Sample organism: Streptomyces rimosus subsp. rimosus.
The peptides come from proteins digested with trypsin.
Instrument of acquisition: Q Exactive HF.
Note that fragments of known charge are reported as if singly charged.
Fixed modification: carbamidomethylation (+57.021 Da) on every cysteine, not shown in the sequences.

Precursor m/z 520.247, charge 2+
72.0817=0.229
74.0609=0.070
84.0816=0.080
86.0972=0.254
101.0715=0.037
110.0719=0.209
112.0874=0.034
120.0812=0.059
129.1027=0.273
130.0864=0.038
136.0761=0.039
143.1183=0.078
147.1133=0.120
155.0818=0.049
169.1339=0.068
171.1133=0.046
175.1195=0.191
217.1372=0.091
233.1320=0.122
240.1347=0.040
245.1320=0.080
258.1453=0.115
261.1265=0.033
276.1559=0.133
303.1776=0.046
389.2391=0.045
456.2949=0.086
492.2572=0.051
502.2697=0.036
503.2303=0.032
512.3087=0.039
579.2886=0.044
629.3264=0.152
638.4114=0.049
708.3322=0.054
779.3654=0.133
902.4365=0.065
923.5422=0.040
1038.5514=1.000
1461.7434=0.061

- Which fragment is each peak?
  * 86.0972 = imm. L/I
* 175.1195 = y1
* 779.3654 = y6
* 233.1320 = a2
* 120.0812 = imm. F
* 708.3322 = y5
* 303.1776 = y2
* 579.2886 = y4
* 101.0715 = imm. Q
* 112.0874 = imm. R-17
* 261.1265 = b2

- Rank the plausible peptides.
  1. M(ox)LAEFEQR, high